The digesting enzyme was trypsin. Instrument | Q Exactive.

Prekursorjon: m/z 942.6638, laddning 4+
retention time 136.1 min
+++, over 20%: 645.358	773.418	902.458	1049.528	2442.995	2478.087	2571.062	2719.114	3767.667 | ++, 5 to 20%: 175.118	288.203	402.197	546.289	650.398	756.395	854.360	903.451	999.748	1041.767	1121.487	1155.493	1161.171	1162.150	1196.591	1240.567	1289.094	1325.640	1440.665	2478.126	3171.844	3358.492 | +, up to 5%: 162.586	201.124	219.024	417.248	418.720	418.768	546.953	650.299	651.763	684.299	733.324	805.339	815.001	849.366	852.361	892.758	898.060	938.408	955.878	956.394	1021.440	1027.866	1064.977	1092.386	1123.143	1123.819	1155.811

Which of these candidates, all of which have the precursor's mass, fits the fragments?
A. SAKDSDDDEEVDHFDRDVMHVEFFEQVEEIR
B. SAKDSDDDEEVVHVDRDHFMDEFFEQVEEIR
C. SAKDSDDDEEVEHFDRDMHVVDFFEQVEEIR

Option B: SAKDSDDDEEVVHVDRDHFMDEFFEQVEEIR. For the b and y ions, the match counts are 19 for A, 22 for B and 16 for C.

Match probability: 99%
Fragment ions: 175.118 is y1, 288.203 is y2, 402.197 is b4, 417.248 is y3, 546.289 is y4, 645.358 is y5, 756.395 is y6-NH3, 773.418 is y6, 815.001 is b21^3, 892.758 is y21^3, 902.458 is y7, 938.408 is prec-NH3^4, 1041.767 is b26^3, 1049.528 is y8, 1092.386 is b10, 1121.487 is y17^2, 1155.493 is b20-H2O^2, 1161.171 is y28^3, 1196.591 is y9, 1289.094 is y20^2, 1325.640 is y10, 1440.665 is y11, 2442.995 is b21, 2478.126 is y19, 2719.114 is b23